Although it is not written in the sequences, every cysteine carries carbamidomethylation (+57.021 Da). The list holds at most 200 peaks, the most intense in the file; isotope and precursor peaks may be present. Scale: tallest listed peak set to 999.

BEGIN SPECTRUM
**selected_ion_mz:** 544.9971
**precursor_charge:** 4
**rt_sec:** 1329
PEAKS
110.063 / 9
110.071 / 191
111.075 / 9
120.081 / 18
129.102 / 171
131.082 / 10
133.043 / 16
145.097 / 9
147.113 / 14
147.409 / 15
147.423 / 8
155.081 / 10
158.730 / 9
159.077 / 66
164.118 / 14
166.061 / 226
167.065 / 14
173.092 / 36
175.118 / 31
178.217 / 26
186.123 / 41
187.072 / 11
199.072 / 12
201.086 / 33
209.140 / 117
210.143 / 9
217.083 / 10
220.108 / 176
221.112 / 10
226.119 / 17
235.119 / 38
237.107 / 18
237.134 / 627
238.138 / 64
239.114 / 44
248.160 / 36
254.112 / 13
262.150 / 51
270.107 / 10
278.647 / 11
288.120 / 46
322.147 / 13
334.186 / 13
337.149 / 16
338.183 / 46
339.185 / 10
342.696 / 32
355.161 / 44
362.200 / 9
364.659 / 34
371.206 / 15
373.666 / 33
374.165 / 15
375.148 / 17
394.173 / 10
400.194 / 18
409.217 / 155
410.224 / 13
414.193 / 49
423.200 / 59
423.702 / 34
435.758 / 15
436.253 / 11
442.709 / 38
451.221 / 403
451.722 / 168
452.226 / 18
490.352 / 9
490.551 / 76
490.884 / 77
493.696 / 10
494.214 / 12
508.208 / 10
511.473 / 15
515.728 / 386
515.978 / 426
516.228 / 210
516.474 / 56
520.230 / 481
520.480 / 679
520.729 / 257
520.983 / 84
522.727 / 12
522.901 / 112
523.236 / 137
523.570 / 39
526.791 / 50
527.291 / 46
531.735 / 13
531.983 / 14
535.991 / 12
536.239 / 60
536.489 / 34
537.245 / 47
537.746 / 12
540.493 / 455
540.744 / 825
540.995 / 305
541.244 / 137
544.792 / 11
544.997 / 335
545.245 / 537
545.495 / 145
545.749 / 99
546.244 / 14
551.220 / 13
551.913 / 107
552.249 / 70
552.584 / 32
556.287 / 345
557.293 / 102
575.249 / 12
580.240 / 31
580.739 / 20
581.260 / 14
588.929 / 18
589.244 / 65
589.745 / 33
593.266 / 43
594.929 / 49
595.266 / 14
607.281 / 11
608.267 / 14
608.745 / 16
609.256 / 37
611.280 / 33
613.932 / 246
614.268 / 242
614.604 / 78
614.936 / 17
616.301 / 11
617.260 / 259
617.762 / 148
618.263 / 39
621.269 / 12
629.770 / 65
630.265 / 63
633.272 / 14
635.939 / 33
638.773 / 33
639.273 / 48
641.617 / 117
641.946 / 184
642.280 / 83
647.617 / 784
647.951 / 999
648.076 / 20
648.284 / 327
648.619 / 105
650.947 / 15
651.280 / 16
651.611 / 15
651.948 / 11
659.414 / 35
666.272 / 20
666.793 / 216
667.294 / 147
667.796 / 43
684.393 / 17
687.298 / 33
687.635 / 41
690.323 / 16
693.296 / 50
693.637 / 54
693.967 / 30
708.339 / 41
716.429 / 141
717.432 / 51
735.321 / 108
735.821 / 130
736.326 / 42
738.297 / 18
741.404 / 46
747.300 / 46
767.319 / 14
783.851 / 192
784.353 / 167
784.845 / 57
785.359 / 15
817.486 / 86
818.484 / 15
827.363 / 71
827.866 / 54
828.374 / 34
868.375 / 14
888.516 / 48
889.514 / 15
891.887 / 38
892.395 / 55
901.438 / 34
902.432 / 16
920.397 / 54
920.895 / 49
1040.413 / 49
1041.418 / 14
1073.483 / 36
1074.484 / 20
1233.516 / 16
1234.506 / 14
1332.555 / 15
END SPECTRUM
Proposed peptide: VHTGESPHVCGDCGKFFSR, 99%
Formula: C92H137N29O29S2
Precursor error: +0.7 ppm
Intensity explained: 78%
Observed mass: 2175.959 Da
Residues whose order the peaks leave open: none
Peak identities:
* 647.951 = y(17)^3 isotope
* 540.744 = p-17^4
* 647.617 = y(17)^3
* 520.480 = y(18)^4 isotope
* 237.134 = b(2)
* 545.245 = p^4 isotope
* 520.230 = y(18)^4
* 540.493 = p-18^4
* 451.221 = y(7)^2
* 556.287 = y(4)
* 544.997 = p^4
* 648.284 = y(17)^3 2nd isotope
* 540.995 = p-17^4 isotope
* 617.260 = y(10)^2
* 520.729 = y(18)^4 2nd isotope
* 613.932 = y(16)^3
* 614.268 = y(16)^3 isotope
* 666.793 = y(11)^2
* 783.851 = y(13)^2
* 110.071 = imm(H)
* 451.722 = y(7)^2 isotope
* 784.353 = y(13)^2 isotope
* 409.217 = y(3)
* 617.762 = y(10)^2 isotope
* 667.294 = y(11)^2 isotope
* 545.495 = p^4 2nd isotope
* 523.236 = y(13)^3 isotope
* 541.244 = p-17^4 2nd isotope
* 735.821 = y(12)^2 isotope
* 209.140 = a(2)
* 522.901 = y(13)^3
* 735.321 = y(12)^2
* 551.913 = y(14)^3
* 648.619 = y(17)^3 3rd isotope
* 557.293 = y(4) isotope
* 545.749 = p^4 3rd isotope
* 520.983 = y(18)^4 3rd isotope
* 614.604 = y(16)^3 2nd isotope
* 490.884 = y(12)^3 isotope
* 490.551 = y(12)^3
* 827.363 = y(14)^2
* 552.249 = y(14)^3 isotope
* 159.077 = int. TG
* 629.770 = b(12)-18^2
* 238.138 = b(2) isotope
* 630.265 = b(12)-18^2 isotope
* 423.200 = b(8)^2
* 784.845 = y(13)^2 2nd isotope
* 892.395 = y(15)^2 isotope
* 693.637 = y(18)^3 isotope
* 920.397 = y(16)^2
* 827.866 = y(14)^2 isotope
* 262.150 = y(2)
* 693.296 = y(18)^3
* 414.193 = b(8)-18^2
* 920.895 = y(16)^2 isotope
* 594.929 = y(15)^3
* 639.273 = b(17)^3
* 288.120 = int. TGE
* 747.300 = b(14)^2
* 741.404 = y(6)
* 338.183 = b(3)
* 239.114 = int. HT
* 593.266 = b(6)-18
* 667.796 = y(11)^2 2nd isotope
* 736.326 = y(12)^2 2nd isotope
* 186.123 = int. GK
* 708.339 = b(7)
* 618.263 = y(10)^2 2nd isotope
* 523.570 = y(13)^3 2nd isotope
* 235.119 = int. PH
* 891.887 = y(15)^2
* 442.709 = y(7)-17^2
* 1073.483 = y(9)
* 828.374 = y(14)^2 2nd isotope
* 901.438 = y(7)
* 423.702 = b(8)^2 isotope
* 638.773 = b(12)^2
* 611.280 = b(6)
* 552.584 = y(14)^3 2nd isotope
* 342.696 = y(5)^2
* 175.118 = y(1)
* 693.967 = y(18)^3 2nd isotope
* 1074.484 = y(9) isotope
* 666.272 = int. PHVCGD
* 738.297 = b(14)-18^2
* 120.081 = imm(F)
* 452.226 = y(7)^2 2nd isotope
* 375.148 = int. TGES
* 614.936 = y(16)^3 3rd isotope
* 684.393 = y(5)
* 690.323 = b(7)-18
* 902.432 = y(7) isotope
* 133.043 = imm(C(cam))
* 608.745 = y(10)-17^2
* 1233.516 = y(10)
* 785.359 = y(13)^2 3rd isotope
* 371.206 = y(6)^2
* 1234.506 = y(10) isotope
* 581.260 = b(11)^2
* 595.266 = y(15)^3 isotope
* 322.147 = int. SPH
* 410.224 = y(3) isotope
* 334.186 = y(5)-17^2
* 494.214 = int. PHVC
* 199.072 = int. ES-18
* 278.647 = y(4)^2
* 187.072 = int. GE
* 131.082 = int. TG-28
* 217.083 = int. ES
* 339.185 = b(3) isotope
* 270.107 = int. TGE-18
* 110.063 = b(2)-18^2
* 210.143 = a(2) isotope
* 111.075 = imm(H) isotope
* 362.200 = y(6)-18^2

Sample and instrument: Conditions of this sample: run type: standard; material: synthetic tryptic peptide pool. The fragmentation method was HCD, and the measurements were made on Orbitrap Fusion ETD. Origin: chemical peptide synthesis.